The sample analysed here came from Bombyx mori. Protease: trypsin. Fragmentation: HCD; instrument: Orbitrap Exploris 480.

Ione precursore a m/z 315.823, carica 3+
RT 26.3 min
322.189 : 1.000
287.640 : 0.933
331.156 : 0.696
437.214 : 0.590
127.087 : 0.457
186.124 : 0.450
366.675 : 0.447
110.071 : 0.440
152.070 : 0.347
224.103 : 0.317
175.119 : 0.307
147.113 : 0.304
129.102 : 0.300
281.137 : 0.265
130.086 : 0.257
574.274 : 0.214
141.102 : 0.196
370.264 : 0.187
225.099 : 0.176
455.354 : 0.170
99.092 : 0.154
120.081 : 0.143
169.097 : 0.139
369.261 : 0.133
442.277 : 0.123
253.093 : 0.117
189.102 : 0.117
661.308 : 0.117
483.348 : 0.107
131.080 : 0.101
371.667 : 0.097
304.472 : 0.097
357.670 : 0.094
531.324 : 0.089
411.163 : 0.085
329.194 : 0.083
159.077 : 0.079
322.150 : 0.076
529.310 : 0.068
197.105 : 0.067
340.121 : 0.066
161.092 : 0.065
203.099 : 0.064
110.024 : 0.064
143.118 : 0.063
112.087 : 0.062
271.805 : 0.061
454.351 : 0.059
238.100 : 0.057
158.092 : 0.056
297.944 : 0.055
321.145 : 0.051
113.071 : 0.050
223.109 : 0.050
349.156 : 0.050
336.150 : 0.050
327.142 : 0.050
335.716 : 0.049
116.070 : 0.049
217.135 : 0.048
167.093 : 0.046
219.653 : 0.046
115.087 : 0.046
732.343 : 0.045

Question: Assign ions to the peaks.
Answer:
110.071	Imm-H
112.087	Imm-R-NH3
120.081	Imm-F
131.080	AS-CO internal
158.092	y1-NH3
159.077	AS internal
175.119	y1
186.124	a2
197.105	SH-CO internal
225.099	SH internal
253.093	HD internal
287.640	y4++
322.150	y5-H2O++
322.189	y2
331.156	y5++
357.670	y6-H2O++
366.675	y6++
411.163	ASHD internal
437.214	y3
574.274	y4
661.308	y5
732.343	y6

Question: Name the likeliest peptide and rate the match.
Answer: NVASHDFR (high)